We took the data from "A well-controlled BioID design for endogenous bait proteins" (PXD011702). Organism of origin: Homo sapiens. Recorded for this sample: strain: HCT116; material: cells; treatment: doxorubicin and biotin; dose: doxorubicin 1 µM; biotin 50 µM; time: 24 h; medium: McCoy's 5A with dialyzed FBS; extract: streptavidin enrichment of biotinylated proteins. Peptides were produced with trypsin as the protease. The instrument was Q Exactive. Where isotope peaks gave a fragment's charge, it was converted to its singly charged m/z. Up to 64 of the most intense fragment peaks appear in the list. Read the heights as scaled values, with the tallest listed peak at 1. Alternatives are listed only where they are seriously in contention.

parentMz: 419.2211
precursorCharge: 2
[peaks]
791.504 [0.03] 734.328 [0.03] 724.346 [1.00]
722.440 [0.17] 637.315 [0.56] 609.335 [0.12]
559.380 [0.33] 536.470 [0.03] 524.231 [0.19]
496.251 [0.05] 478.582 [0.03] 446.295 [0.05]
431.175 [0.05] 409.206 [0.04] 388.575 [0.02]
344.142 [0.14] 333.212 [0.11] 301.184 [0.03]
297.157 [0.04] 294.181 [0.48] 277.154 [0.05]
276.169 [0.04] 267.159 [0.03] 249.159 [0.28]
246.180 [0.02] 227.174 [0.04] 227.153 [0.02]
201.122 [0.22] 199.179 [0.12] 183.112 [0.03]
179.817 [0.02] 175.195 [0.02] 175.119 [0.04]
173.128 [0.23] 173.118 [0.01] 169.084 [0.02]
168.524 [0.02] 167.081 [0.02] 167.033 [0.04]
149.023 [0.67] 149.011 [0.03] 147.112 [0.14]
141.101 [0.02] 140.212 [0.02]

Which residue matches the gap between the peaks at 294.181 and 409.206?
Spacing 115.025 -> aspartate (D), residue mass 115.027.

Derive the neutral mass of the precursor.
836.428 Da; that is (m/z − 1.00728) times 2.

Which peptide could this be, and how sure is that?
1. LSLDDFK (confidence 99%)

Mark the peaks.
147.11: y1+, 173.13: a2+, 183.11: b2-H2O+, 201.12: b2+, 276.17: y2-H2O+, 277.15: y2-NH3+, 294.18: y2+, 344.14: int(LDD), 409.21: y3+, 431.18: int(SLDD), 524.23: y4+, 637.32: y5+, 724.35: y6+

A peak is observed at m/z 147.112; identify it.
The m/z 147.112 peak is y1+, meaning the last residue (K), charge 1+.